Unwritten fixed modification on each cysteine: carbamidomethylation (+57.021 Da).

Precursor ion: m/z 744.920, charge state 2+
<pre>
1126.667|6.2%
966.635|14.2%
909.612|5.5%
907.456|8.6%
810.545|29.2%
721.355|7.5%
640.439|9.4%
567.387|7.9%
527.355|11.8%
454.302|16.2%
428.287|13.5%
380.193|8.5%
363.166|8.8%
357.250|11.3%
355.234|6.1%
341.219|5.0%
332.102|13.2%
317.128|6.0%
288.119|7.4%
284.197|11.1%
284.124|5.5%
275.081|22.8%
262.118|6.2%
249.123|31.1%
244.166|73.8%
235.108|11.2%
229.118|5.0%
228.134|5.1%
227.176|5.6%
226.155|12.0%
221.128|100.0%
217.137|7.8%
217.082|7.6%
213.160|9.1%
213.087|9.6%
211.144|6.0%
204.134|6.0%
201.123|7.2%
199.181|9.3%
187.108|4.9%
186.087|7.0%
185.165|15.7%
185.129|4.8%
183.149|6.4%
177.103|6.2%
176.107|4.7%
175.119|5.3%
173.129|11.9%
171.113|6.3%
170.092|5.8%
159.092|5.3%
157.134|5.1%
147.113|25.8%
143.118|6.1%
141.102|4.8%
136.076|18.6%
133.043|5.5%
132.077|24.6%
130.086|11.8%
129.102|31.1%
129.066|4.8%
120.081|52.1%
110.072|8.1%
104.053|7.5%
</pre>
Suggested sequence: TFNCGVGLIVALPK 99%
Chemical formula: C68H113N17O18S
Backbone bonds with an ion: 11 of 13
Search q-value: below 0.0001
Measured neutral mass: 1487.825 Da
Order not shown by the fragments: T1-F2, G7-L8
Annotated peaks:
| m/z | ion |
|---|---|
| 221.128 | a2+ |
| 244.166 | y2+ |
| 120.081 | imm(F) |
| 129.102 | y1-H2O+ |
| 249.123 | b2+ |
| 810.545 | y8+ |
| 147.113 | y1+ |
| 275.081 | int NC |
| 185.165 | int IV-CO |
| 966.635 | y10+ |
| 428.287 | y4+ |
| 332.102 | int NCG |
| 226.155 | y2-H2O+ |
| 130.086 | y1-NH3+ |
| 527.355 | y5+ |
| 357.250 | y3+ |
| 284.197 | int GLI |
| 640.439 | y6+ |
| 199.181 | int LI-CO |
| 213.160 | int IV |
| 363.166 | b3+ |
| 183.149 | int LP-CO |
| 171.113 | int GL |
| 262.118 | int FN |
| 1126.667 | y11+ |
| 143.118 | int GL-CO |
| 211.144 | int LP |
| 317.128 | int CGV |
| 227.176 | int LI |
| 909.612 | y9+ |
| 133.043 | imm(C(cam)) |
| 157.134 | int AL-CO |
| 185.129 | int AL |

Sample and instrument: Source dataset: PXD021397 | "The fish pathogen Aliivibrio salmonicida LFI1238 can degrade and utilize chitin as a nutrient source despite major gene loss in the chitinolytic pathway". The specimen is from Aliivibrio salmonicida LFI1238. The sample: strain: LFI1238; medium: minimal medium with 1% beta-chitin as sole carbon source; time: mid-exponential phase. Protein cleavage by trypsin. How were the spectra acquired? On Q Exactive, using HCD.